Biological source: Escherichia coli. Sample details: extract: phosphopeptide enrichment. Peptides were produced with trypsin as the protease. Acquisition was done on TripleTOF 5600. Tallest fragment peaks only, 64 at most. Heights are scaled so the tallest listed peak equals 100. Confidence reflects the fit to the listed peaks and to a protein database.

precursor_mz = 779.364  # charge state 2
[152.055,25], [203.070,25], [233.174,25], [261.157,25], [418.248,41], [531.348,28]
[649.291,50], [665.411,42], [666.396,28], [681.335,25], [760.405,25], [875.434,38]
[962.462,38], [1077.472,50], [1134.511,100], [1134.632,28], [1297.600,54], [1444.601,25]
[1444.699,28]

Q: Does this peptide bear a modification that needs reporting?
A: No, none.

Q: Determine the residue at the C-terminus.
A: Arginine, symbol R.

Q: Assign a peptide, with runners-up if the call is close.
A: IFYGDSDNDITAAR
Match confidence: very strong, 99%

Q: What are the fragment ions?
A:
1134.511: y11
1297.600: y12
649.291: y12²⁺
1077.472: y10
418.248: y4
962.462: y9
875.434: y8
203.070: int. DS
261.157: b2
760.405: y7

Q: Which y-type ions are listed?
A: y4, y7, y8, y9, y10, y11 and y12.

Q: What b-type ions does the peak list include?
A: b2.